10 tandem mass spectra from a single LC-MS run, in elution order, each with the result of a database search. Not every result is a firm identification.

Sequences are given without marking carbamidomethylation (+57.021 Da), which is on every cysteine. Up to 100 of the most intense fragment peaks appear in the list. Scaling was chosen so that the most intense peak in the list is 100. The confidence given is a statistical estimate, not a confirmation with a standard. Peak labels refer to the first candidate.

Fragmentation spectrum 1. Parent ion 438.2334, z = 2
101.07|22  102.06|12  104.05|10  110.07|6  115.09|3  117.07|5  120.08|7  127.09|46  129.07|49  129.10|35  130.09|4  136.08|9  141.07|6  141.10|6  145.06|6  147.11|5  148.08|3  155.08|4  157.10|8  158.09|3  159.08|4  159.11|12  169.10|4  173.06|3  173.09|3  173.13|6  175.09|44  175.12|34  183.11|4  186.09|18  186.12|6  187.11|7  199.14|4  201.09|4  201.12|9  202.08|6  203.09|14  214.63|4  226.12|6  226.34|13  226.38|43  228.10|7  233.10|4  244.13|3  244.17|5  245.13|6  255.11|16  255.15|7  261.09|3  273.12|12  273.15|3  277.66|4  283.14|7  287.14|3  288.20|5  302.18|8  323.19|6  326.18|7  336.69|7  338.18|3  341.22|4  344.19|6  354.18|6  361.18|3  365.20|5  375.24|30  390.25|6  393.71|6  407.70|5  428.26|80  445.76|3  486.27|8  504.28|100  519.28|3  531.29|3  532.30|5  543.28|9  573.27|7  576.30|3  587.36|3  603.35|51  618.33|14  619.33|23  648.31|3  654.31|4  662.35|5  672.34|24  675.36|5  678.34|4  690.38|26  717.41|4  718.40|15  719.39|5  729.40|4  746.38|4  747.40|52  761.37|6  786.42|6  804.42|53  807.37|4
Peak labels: a2 101.07 | imm E 102.06 | internal GS-28 117.07 | b2 129.07 | internal GS 145.06 | a3 158.09 | internal SV-28 159.11 | internal SV-18 169.10 | internal SL-28 173.13 | y1 175.12 | internal SL-18 183.11 | b3 186.09 | internal SV 187.11 | internal SL 201.12 | internal GGS 202.08 | y4-17(2+) 244.13 | a4 245.13 | b4-18 255.11 | b4 273.12 | y2 288.20 | y5(2+) 302.18 | y6-18(2+) 336.69 | b5-18 354.18 | y7-18(2+) 365.20 | y3 375.24 | y8-18(2+) 393.71 | y4-18 486.27 | y4 504.28 | y5 603.35 | y6 690.38 | y7 747.40 | y8-18 786.42 | y8 804.42
Possible sequences: {"AGGSVESLR": 0.99}

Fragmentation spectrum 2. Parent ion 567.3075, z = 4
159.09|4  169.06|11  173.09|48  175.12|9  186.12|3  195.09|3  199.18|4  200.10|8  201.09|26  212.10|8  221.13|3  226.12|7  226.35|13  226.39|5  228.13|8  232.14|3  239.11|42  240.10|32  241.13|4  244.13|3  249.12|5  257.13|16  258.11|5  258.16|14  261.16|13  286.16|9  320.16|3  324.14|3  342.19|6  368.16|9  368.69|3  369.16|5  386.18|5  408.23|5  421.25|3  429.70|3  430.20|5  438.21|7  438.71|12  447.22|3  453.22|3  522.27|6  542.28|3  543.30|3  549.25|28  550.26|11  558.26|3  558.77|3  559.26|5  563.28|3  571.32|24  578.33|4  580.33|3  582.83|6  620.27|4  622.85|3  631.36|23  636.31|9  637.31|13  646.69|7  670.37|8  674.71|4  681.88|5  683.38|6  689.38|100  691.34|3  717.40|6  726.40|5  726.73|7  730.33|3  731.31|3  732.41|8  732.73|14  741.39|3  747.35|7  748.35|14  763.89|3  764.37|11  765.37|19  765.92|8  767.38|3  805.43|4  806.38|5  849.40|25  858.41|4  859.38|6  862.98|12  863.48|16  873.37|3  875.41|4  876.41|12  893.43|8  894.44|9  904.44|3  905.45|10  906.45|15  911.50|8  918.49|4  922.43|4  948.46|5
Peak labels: a2 173.09 | y1 175.12 | b2 201.09 | b3-18 240.10 | b3 258.11 | b7(2+) 320.16 | b5-18 368.16 | b8(2+) 368.69 | y12(3+) 421.25 | y16(3+) 543.30 | y11(2+) 582.83 | y12-17(2+) 622.85 | y12(2+) 631.36 | y19(3+) 646.69 | y20(3+) 670.37 | y13(2+) 681.88 | y21(3+) 689.38 | y7 717.40 | y15(2+) 765.92 | y17(2+) 862.98 | y17(2+) M+1 863.48 | y9 911.50
Possible sequences: {"AEGAGRPPPATPPRPPPSTSAVR": 0.99}

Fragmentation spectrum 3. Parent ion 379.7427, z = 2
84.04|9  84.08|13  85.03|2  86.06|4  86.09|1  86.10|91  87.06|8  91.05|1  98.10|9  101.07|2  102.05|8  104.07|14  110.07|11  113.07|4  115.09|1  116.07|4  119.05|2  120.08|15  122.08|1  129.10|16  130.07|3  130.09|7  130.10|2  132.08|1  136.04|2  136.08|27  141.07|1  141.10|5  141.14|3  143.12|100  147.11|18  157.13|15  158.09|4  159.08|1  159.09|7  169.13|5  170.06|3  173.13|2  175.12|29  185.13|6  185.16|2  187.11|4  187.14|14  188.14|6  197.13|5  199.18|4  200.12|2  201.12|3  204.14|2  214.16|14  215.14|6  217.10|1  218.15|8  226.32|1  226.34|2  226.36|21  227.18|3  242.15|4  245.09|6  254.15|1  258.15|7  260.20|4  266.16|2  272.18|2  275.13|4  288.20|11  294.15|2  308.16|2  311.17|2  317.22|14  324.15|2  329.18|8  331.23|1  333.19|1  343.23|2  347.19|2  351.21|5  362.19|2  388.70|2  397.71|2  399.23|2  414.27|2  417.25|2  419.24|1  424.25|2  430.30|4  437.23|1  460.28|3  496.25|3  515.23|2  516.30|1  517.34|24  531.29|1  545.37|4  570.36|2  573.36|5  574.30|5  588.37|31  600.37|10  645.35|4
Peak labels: imm K-17 84.08 | imm L/I 86.10 | y1-18 129.10 | y1-17 130.09 | internal AS-18 141.07 | a2 143.12 | y1 147.11 | internal IA-28 157.13 | internal AS 159.08 | internal IA 185.13 | y2-17 201.12 | a3 214.16 | y2 218.15 | b3 242.15 | b4-18 311.17 | y3 317.22 | b4 329.18 | b5-18 424.25 | y4 430.30 | y5 517.34 | y6-18 570.36 | y6 588.37
Possible sequences: {"GIASLVAK": 0.99}

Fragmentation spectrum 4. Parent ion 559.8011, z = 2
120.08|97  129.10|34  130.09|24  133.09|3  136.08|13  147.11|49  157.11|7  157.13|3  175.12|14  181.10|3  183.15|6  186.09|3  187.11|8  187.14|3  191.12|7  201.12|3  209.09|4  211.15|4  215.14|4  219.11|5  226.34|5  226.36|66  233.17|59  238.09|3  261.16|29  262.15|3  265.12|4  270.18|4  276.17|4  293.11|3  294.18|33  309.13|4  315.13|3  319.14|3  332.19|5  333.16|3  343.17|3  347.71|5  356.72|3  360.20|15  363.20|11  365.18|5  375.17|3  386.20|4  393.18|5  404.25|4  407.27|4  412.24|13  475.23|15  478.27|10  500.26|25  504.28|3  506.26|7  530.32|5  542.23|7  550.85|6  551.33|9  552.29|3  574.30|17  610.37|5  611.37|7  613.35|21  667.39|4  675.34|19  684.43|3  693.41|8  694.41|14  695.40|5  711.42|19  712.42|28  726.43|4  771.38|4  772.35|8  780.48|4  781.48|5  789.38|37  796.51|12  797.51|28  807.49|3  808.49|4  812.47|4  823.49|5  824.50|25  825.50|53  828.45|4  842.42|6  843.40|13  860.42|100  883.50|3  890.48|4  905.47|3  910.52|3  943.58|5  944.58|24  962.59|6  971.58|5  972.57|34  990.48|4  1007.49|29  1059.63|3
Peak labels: y1-18 157.11 | y1 175.12 | a2 181.10 | b2 209.09 | y2 262.15 | y3 363.20 | a4 365.18 | b4-18 375.17 | b4 393.18 | y7(2+) 412.24 | a5 478.27 | y4 500.26 | b5 506.26 | y5 613.35 | y6 726.43 | y7 823.49 | y8 910.52
Possible sequences: {"[Gln->pyro-Glu]-QPSPLLHTSR": 0.90}

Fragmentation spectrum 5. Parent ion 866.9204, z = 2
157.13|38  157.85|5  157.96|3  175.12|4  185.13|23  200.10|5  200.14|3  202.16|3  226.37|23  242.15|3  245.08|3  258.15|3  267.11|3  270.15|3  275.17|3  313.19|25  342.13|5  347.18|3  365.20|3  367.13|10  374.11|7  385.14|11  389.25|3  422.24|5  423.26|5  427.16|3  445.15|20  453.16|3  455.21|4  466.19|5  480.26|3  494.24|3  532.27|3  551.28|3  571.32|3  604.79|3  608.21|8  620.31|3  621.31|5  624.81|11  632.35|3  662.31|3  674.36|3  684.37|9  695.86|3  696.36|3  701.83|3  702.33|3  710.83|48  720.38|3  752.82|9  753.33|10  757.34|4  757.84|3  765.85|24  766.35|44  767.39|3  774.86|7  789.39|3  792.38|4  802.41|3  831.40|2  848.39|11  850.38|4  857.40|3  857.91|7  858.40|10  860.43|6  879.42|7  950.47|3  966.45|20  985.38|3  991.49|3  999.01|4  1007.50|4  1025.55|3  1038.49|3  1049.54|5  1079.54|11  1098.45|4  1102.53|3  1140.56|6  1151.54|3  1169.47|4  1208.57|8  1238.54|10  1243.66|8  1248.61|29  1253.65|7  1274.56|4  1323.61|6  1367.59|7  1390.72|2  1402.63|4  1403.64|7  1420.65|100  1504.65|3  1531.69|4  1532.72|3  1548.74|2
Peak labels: a2 157.13 | b2 185.13 | internal IQ 242.15 | internal DE 245.08 | b3 313.19 | internal PDE 342.13 | y3 389.25 | internal PDEL 455.21 | y10(2+) 604.79 | y5 632.35 | y11(2+) 662.31 | y12-18(2+) 701.83 | y12-18(2+) M+1 702.33 | y12(2+) 710.83 | y13-18(2+) 765.85 | y13-17(2+) 766.35 | b7 767.39 | y13(2+) 774.86 | y6 792.38 | y14(2+) 831.40 | precursor-18(2+) 857.91 | precursor-17(2+) 858.40 | y7 879.42 | y8 966.45 | y9 1079.54 | y10 1208.57 | y11 1323.61 | y12-18 1402.63 | y12-17 1403.64 | y12 1420.65 | y13-17 1531.69
Possible sequences: {"AIQPDELSSCGWNKK": 0.99}

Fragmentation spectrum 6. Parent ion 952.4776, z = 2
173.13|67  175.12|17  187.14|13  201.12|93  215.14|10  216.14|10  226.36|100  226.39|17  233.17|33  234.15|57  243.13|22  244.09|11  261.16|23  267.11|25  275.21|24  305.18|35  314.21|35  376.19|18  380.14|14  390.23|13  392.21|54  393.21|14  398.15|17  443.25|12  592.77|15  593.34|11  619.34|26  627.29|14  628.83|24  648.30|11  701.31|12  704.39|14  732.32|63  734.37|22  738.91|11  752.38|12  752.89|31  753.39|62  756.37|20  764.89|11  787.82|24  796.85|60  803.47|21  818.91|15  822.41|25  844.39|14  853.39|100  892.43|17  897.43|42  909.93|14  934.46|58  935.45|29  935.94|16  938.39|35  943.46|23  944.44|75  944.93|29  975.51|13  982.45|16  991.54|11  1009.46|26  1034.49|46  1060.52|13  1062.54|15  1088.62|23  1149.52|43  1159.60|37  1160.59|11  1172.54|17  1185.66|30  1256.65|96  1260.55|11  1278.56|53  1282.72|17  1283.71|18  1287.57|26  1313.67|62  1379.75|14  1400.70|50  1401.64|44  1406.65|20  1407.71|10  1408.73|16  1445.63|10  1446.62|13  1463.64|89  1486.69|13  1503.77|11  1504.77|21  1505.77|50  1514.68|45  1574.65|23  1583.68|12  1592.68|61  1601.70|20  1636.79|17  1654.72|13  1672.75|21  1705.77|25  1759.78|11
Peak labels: a2 233.17 | b2 261.16 | y2 275.21 | b3 376.19 | y3 390.23 | y12(2+) 628.83 | b6 648.30 | y6 704.39 | y15-17(2+) 756.37 | y15(2+) 764.89 | y7 803.47 | y16(2+) 822.41 | precursor-18(2+) 943.46 | y9 975.51 | y10 1062.54 | y11 1159.60 | y12 1256.65 | y13 1313.67 | y14 1400.70 | b14 1401.64
Possible sequences: {"FLDQSGPPSGDVNSLDKK": 0.99}

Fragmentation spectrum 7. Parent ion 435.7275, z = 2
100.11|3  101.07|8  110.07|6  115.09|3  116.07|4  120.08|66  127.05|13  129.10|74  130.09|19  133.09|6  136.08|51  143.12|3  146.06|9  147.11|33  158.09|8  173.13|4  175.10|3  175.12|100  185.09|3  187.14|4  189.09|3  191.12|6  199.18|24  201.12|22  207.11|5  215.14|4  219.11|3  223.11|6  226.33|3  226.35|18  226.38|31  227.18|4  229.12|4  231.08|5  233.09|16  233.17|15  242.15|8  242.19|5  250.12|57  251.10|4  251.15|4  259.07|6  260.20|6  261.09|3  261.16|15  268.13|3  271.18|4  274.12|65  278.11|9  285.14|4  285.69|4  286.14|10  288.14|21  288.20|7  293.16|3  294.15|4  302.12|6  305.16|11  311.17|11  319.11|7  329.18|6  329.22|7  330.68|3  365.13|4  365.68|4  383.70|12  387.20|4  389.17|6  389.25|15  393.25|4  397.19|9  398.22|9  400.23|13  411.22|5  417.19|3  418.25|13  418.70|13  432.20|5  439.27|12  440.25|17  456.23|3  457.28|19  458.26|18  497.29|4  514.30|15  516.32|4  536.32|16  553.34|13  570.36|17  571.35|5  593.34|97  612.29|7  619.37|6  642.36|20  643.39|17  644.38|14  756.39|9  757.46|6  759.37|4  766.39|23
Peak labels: imm F 120.08 | imm Y 136.08 | y1-17 158.09 | y1 175.12 | a2 250.12 | b2-17 261.09 | y2-17 271.18 | b2 278.11 | y2 288.20 | y3 389.25 | y4 536.32 | y5 593.34 | y6 756.39
Possible sequences: {"NYGFTIR": 0.99}

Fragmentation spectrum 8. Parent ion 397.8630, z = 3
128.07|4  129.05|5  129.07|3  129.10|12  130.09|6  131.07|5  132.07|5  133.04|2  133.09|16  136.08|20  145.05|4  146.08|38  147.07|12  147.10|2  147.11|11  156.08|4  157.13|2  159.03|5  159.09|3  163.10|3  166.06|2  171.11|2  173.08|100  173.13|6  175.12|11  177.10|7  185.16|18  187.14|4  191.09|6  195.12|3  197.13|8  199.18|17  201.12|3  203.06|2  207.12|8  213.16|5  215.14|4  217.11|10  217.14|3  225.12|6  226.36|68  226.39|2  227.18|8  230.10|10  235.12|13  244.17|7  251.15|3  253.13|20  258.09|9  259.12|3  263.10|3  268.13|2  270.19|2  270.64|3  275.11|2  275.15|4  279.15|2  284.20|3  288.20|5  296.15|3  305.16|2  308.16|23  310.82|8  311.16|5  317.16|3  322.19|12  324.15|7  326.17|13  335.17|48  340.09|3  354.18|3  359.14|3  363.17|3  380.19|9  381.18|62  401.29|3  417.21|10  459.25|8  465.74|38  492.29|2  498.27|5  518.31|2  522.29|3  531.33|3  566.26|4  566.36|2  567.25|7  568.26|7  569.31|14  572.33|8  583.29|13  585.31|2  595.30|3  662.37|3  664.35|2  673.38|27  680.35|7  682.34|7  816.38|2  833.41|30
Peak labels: imm C(cam) 133.04 | y1 175.12 | y2-17 305.16 | y7(3+) 310.82 | y2 322.19 | y6(2+) 417.21 | y3 459.25 | y7(2+) 465.74 | y4 572.33 | y5 673.38 | y6-17 816.38 | y6 833.41
Possible sequences: {"GGFPCTLHFR": 0.99}

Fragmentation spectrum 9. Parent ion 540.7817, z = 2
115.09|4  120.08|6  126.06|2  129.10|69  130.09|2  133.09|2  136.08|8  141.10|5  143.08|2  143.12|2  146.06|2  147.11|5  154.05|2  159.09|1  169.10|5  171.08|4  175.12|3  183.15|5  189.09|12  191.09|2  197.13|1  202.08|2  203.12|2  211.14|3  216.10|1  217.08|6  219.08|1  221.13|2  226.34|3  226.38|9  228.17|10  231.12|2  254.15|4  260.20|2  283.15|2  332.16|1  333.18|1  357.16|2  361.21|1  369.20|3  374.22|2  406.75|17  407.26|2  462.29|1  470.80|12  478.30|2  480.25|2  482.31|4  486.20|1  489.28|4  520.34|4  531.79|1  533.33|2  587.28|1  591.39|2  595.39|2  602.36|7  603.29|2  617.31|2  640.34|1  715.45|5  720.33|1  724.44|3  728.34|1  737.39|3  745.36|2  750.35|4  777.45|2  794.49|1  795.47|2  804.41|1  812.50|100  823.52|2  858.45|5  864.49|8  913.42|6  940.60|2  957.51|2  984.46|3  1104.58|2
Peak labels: imm F 120.08 | y1-18 129.10 | y1-17 130.09 | y1 147.11 | a2 189.09 | b2 217.08 | y2 260.20 | y3 407.26 | y4 478.30 | precursor-18(2+) 531.79 | y5 591.39 | y7 777.45 | y8 864.49
Possible sequences: {"SESGELAFIK": 0.90}

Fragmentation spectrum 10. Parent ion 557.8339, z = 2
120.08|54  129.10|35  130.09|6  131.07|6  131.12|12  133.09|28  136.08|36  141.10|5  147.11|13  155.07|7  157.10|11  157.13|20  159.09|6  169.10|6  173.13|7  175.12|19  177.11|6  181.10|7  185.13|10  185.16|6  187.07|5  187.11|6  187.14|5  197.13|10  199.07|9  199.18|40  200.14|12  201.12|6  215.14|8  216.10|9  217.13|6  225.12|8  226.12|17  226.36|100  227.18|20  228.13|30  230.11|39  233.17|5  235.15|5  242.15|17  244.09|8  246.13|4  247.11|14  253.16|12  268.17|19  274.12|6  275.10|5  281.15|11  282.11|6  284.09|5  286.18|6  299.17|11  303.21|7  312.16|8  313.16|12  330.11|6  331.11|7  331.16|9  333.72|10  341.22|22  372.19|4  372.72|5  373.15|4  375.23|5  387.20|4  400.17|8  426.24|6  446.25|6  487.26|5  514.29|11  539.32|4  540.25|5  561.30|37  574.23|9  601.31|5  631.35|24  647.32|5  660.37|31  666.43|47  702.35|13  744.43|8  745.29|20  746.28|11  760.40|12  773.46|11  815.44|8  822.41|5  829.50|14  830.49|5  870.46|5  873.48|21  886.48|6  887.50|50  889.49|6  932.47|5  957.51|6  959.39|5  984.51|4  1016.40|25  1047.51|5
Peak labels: imm Y 136.08 | b2-18 169.10 | y1 175.12 | b2 187.11 | b3-18 268.17 | b3 286.18 | y6(2+) 333.72 | y6 666.43 | y7 829.50
Possible sequences: {"VSVYPLAPLR": 0.70, "LINLVGESLR at M+1": 0.15}

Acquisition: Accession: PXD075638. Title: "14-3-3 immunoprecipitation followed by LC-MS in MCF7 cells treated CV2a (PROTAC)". Species of origin: Homo sapiens. The study tests whether a molecular glue-based PROTAC (CV2a), linking a 14-3-3/ERα stabilizer to a VHL ligand, stabilizes the 14-3-3/ERα complex in cells. MCF7 cells were treated with vehicle (DMSO) or 10 µM CV2a for 6 or 24 h, and endogenous 14-3-3 was immunoprecipitated and its interactors were profiled by label-free LC-MS/MS. The sample: strain: MCF7; material: cells; extract: pan-14-3-3 immunoprecipitation. Digestion of the proteins employed trypsin. MS2 spectra: HCD, acquired on Orbitrap Exploris 480.